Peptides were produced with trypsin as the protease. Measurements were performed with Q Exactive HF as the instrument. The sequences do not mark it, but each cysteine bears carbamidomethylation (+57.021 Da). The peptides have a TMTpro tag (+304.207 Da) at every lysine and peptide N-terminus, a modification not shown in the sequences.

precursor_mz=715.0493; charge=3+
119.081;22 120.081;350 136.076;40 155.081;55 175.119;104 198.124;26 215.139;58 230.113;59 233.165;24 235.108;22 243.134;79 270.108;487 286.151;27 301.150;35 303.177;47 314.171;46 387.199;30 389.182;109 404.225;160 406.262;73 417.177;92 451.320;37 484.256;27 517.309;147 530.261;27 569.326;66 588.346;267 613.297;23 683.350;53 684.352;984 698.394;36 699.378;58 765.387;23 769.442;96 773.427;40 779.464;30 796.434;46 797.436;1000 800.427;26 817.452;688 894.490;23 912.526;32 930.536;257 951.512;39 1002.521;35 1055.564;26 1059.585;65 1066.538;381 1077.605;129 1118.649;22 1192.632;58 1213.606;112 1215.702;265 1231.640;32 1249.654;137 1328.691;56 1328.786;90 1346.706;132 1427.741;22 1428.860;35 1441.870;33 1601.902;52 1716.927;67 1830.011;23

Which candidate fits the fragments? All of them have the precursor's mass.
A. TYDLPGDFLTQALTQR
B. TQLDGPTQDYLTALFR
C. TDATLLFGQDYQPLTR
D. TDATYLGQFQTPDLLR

A fits best. b and y ions with a match: 20 for A, 2 for B, 2 for C and 2 for D.

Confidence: 0.99
Ions assigned:
y1 175.119
y2 303.177
y3 404.225
y4 517.309
y5 588.346
y7 817.452
y8 930.536
y9 1077.605
y10 1192.632
y11 1249.654
y12 1346.706
b1 406.262
b2 569.326
b3 684.352
b4 797.436
b5 894.490
b6 951.512
b7 1066.538
b8 1213.606
b10 1427.741
y2-NH3 286.151
y3-NH3 387.199
y6-H2O 698.394
y6-NH3 699.378
y7-NH3 800.427
y8-H2O 912.526
y9-H2O 1059.585
y11-H2O 1231.640
y12-H2O 1328.691
a4 769.442
int. PG 155.081
int. LT 215.139
int. TQ 230.113
int. PGD 270.108
int. TQA 301.150
int. PGDF 417.177
int. PGDFL 530.261
imm. F 120.081
imm. Y 136.076